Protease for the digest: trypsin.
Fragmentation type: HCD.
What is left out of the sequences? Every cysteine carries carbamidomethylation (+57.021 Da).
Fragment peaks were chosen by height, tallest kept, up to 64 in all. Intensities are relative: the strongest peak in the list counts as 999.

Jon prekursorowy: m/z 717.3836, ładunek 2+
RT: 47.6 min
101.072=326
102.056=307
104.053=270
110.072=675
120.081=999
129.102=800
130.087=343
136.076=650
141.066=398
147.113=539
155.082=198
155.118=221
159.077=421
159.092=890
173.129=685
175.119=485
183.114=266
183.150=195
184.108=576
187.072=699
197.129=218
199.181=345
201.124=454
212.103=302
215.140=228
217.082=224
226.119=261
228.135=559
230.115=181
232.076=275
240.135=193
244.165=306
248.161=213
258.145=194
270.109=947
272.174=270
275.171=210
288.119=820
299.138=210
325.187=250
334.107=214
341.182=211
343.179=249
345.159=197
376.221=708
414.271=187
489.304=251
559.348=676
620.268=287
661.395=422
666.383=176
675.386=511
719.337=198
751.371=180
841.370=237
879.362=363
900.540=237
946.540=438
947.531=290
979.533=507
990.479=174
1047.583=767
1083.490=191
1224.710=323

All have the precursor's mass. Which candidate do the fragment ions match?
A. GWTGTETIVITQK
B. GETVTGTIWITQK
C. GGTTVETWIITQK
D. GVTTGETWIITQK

GETVTGTIWITQK, listed as B. Matches (b and y ions) = 5 for A, 9 for B, 4 for C and 5 for D.

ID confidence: probable, 90%
Assignments:
ion	m/z
b3-H2O	270.11
imm(W)	159.09
b3	288.12
y1-H2O	129.10
y9	1047.58
y3	376.22
b2	187.07
y1	147.11
y5	675.39
y8	946.54
a2	159.08
y1-NH3	130.09
imm(Q)	101.07
imm(E)	102.06
y4	489.30
y2	275.17
y2-NH3	258.15